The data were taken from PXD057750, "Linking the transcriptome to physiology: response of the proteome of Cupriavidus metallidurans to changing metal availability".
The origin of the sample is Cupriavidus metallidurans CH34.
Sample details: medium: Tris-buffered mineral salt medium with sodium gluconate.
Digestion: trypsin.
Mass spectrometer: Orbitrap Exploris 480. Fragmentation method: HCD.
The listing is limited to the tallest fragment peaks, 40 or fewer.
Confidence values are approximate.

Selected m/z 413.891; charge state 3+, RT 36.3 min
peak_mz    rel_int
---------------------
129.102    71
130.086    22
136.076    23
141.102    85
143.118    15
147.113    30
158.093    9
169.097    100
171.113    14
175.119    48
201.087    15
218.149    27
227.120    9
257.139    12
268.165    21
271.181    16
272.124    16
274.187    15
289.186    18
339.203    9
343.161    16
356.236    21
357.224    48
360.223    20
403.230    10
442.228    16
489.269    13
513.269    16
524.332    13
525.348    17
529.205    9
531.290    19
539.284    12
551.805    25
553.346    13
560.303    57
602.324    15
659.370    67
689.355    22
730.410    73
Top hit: HFEDVAPIRR
Certainty: probable, 90%
Other contenders: none
Modified residues: none
Calculated monoisotopic mass: 1238.6520 Da
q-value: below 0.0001
From protein: Enoyl-[acyl-carrier-protein] reductase [NADH] (fabI, Q1LLF0)
Neutral mass: 1238.651 Da
Peak labels: y1-NH3 158.093, y1 175.119, a2 257.139, y4²⁺ 271.181, y6²⁺ 356.236, y4-NH3 524.332, b4 529.205, y9²⁺ 551.805